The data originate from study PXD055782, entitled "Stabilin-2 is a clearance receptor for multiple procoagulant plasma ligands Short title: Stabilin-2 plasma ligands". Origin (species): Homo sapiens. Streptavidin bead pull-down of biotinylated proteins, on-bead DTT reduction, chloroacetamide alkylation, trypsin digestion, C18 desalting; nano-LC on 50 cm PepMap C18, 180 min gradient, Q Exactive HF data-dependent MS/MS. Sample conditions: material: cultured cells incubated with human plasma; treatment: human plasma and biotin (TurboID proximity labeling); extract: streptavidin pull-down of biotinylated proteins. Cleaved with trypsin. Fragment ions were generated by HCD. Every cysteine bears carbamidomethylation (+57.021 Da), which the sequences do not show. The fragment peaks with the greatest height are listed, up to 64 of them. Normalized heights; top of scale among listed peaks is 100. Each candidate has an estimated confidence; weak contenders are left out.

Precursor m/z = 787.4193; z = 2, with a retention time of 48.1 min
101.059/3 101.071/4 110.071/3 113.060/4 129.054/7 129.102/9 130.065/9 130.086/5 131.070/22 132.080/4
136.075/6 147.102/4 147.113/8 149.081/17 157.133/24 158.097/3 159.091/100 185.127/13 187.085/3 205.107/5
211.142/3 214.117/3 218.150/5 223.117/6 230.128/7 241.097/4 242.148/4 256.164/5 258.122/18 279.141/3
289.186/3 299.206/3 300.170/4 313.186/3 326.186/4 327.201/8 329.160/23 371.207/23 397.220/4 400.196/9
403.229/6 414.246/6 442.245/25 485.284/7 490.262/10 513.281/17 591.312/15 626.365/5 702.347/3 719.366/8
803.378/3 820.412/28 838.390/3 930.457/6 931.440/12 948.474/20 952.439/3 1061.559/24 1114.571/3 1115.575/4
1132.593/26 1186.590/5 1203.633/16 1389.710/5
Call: AIWAALQTQTSNAAK - very strong
Precursor mass error: -1.2 ppm
Backbone bonds with an ion: 13 of 14
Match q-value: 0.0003
Neutral mass: 1572.824 Da
Residues whose order the peaks leave open: A1-I2
Explained peaks:
mz,ion
101.071,Q immonium
129.102,y1-H2O
130.086,y1-NH3
147.113,y1
157.133,a2
159.091,W immonium
185.127,b2
218.150,y2
230.128,int WA-CO
242.148,int LQ
256.164,int AAL
258.122,int WA
289.186,y3
300.170,int IW
313.186,int ALQ
329.160,int WAA
371.207,b3
403.229,y4
414.246,a4
442.245,b4
485.284,a5
490.262,y5
513.281,b5
591.312,y6
626.365,b6
702.347,y7-NH3
719.366,y7
820.412,y8
930.457,y9-H2O
931.440,y9-NH3
948.474,y9
1061.559,y10
1115.575,y11-NH3
1132.593,y11
1203.633,y12
1389.710,y13